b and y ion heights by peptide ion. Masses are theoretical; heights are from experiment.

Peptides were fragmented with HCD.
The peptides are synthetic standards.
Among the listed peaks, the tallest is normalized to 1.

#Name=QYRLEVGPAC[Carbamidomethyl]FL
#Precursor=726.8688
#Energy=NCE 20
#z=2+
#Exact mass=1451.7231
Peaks
132.1019(0.026) (y1)
279.1703(0.750) (y2)
292.1292(0.048) (b2)
439.2010(0.474) (y3)
448.2303(0.087) (b3)
472.2534(0.034) (b8++)
507.7720(0.200) (b9++)
510.2381(0.016) (y4)
561.3143(0.084) (b4)
587.7873(1.000) (b10++)
607.2908(0.419) (y5)
661.3215(0.872) (b11++)
662.8395(0.018) (y11++)
664.3123(0.917) (y6)
690.3569(0.343) (b5)
763.3807(0.282) (y7)
789.4254(0.856) (b6)
846.4468(0.307) (b7)
892.4233(0.042) (y8)
943.4996(0.026) (b8)
1005.5074(0.056) (y9)
1014.5367(0.423) (b9)
1161.6085(0.054) (y10)
1174.5674(0.480) (b10)
1321.6357(0.022) (b11)
//

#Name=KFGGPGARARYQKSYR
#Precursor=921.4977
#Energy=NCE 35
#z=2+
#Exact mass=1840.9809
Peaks
175.1190(0.988) (y1)
276.1707(0.060) (b2)
338.1823(0.206) (y2)
425.2143(0.174) (y3)
553.3093(0.160) (y4)
614.3389(0.072) (y9++)
615.3250(0.091) (b7)
645.3467(0.086) (b12++)
649.8574(0.136) (y10++)
681.3679(0.150) (y5)
709.3942(0.296) (b13++)
726.8946(0.274) (y12++)
755.4053(0.148) (y13++)
771.4260(0.261) (b8)
783.9160(0.211) (y14++)
834.4419(1.000) (b15++)
842.4631(0.073) (b9)
844.4312(0.448) (y6)
857.4503(0.147) (y15++)
998.5643(0.170) (b10)
1071.5695(0.226) (y8)
1289.6862(0.140) (b12)
1667.8765(0.140) (b15)
//

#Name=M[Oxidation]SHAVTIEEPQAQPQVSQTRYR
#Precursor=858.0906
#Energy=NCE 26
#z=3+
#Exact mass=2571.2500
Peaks
175.1190(0.041) (y1)
372.1336(0.074) (b3)
443.1707(0.194) (b4)
542.2391(0.239) (b5)
567.8044(0.140) (y9++)
643.2868(0.053) (b6)
779.9079(0.388) (y13++)
844.4291(0.260) (y14++)
908.9504(0.342) (y15++)
965.4925(0.273) (y16++)
1014.4561(0.071) (b9)
1016.0164(0.980) (y17++)
1065.5505(1.000) (y18++)
1101.0691(0.647) (y19++)
1169.5985(0.147) (y20++)
//

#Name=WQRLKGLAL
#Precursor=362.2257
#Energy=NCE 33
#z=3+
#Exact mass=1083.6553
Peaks
132.1019(1.000) (y1)
203.1390(0.254) (y2)
315.1452(0.022) (b2)
385.2270(0.107) (b6++)
441.7690(0.039) (b7++)
449.7953(0.079) (y8++)
471.2463(0.155) (b3)
584.3303(0.086) (b4)
712.4253(0.094) (b5)
769.4468(0.129) (b6)
//